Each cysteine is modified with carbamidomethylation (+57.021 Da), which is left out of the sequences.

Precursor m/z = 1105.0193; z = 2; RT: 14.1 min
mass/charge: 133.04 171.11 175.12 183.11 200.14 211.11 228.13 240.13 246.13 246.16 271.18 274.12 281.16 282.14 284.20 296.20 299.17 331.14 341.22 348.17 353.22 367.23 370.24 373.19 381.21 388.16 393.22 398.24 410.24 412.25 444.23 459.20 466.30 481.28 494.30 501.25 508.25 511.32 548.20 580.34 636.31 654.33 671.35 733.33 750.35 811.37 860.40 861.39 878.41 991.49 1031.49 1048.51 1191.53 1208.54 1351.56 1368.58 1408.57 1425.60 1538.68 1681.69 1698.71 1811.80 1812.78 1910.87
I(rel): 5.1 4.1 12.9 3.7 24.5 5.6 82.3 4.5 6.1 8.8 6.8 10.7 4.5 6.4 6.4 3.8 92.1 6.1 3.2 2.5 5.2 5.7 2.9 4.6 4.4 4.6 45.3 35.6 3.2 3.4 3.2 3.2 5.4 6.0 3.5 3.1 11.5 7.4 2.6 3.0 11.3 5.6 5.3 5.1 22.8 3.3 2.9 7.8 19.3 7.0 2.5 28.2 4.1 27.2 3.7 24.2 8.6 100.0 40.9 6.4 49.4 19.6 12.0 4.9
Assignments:
175.12,y1
246.16,y2
393.22,y3
508.25,y4
636.31,y5
750.35,y6
878.41,y7
991.49,y8
1048.51,y9
1208.54,y10
1368.58,y11
1425.60,y12
1538.68,y13
1698.71,y14
1811.80,y15
1910.87,y16
228.13,b2
299.17,b3
398.24,b4
511.32,b5
671.35,b6
733.33,y6-NH3
860.40,y7-H2O
861.39,y7-NH3
1031.49,y9-NH3
1191.53,y10-NH3
1351.56,y11-NH3
1408.57,y12-NH3
1681.69,y14-NH3
211.11,b2-NH3
281.16,b3-H2O
282.14,b3-NH3
381.21,b4-NH3
494.30,b5-NH3
654.33,b6-NH3
200.14,a2
271.18,a3
370.24,a4
171.11,AV internal
246.13,LC-CO internal
274.12,LC internal
284.20,LAV internal
331.14,CLG internal
373.19,VLC internal
444.23,AVLC internal
459.20,CGLQ internal
133.04,imm. C(cam)
Ranked matches:
1) NLAVLCLGCCGLQNQDFAR: confident, 99%
Formula: C91H149N29O29S3; Mass error: +0.1 ppm; Bonds covered: 17 of 18; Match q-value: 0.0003; Measured neutral mass: 2208.024 Da; Order not fixed by the main ion series: N1-L2

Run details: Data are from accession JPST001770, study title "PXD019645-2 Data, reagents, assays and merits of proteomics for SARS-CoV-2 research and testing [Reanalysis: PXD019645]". The protease here was trypsin. Acquisition was done on Orbitrap Fusion Lumos.